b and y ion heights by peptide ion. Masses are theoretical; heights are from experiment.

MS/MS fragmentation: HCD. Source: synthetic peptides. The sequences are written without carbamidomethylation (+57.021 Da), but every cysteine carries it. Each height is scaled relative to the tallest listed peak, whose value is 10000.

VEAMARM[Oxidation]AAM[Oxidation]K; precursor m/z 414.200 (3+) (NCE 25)
147.113 / 284 <y1>;
229.118 / 2247 <b2>;
294.148 / 240 <y2>;
300.155 / 231 <b3>;
365.185 / 82 <y3>;
370.183 / 62 <y6^2>;
403.188 / 14 <b7^2>;
405.702 / 468 <y7^2>;
436.222 / 45 <y4>;
438.707 / 19 <b8^2>;
471.222 / 979 <y8^2>;
506.740 / 10000 <y9^2>;
547.743 / 14 <b10^2>;
571.262 / 6670 <y10^2>;
583.258 / 56 <y5>;
739.359 / 20 <y6>;
810.396 / 74 <y7>;
941.437 / 32 <y8>

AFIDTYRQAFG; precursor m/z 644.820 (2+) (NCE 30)
219.113 / 8232 <b2>;
223.108 / 3252 <y2>;
294.145 / 149 <y3>;
332.197 / 695 <b3>;
421.711 / 85 <y7^2>;
422.203 / 191 <y4>;
434.222 / 129 <b7^2>;
447.224 / 420 <b4>;
498.251 / 874 <b8^2>;
533.769 / 273 <b9^2>;
535.767 / 122 <y9^2>;
548.271 / 210 <b5>;
578.305 / 1296 <y5>;
741.368 / 2198 <y6>;
842.416 / 4211 <y7>;
867.436 / 681 <b7>;
957.442 / 10000 <y8>;
995.495 / 1055 <b8>;
1066.532 / 3455 <b9>;
1070.526 / 5518 <y9>;
1217.595 / 144 <y10>

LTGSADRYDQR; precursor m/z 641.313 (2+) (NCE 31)
175.119 / 453 <y1>;
215.139 / 225 <b2>;
303.178 / 10000 <y2>;
359.193 / 34 <b4>;
369.188 / 1278 <y5^2>;
418.204 / 117 <y3>;
505.736 / 42 <y8^2>;
534.247 / 192 <y9^2>;
545.257 / 151 <b6>;
581.268 / 164 <y4>;
584.771 / 150 <y10^2>;
701.358 / 99 <b7>;
737.369 / 184 <y5>;
979.448 / 8804 <b9>;
1107.506 / 312 <b10>

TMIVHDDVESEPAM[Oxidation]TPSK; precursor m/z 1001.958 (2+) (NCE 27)
233.095 / 2402 <b2>;
331.198 / 5586 <y3>;
346.180 / 3003 <b3>;
432.245 / 2499 <y4>;
582.307 / 2198 <b5>;
747.371 / 5752 <y7>;
779.838 / 10000 <y14^2>;
829.372 / 5669 <y15^2>;
885.914 / 3806 <y16^2>;
911.429 / 3135 <b8>;
963.445 / 2686 <y9>;
1256.546 / 3645 <b11>;
1306.583 / 2729 <y12>;
1421.610 / 3586 <y13>;
1558.669 / 2986 <y14>

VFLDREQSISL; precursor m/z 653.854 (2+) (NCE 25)
132.102 / 1027 <y1>;
219.134 / 9878 <y2>;
247.144 / 2661 <b2>;
332.218 / 522 <y3>;
360.228 / 290 <b3>;
419.250 / 399 <y4>;
444.732 / 383 <b7^2>;
474.243 / 337 <y8^2>;
475.255 / 157 <b4>;
488.248 / 2306 <b8^2>;
530.785 / 2554 <y9^2>;
544.790 / 828 <b9^2>;
547.309 / 122 <y5>;
588.306 / 3020 <b10^2>;
604.320 / 219 <y10^2>;
631.356 / 367 <b5>;
760.399 / 507 <b6>;
832.452 / 264 <y7>;
888.457 / 2378 <b7>;
947.479 / 1316 <y8>;
975.489 / 4548 <b8>;
1060.563 / 4546 <y9>;
1088.573 / 10000 <b9>;
1175.605 / 844 <b10>;
1207.632 / 565 <y10>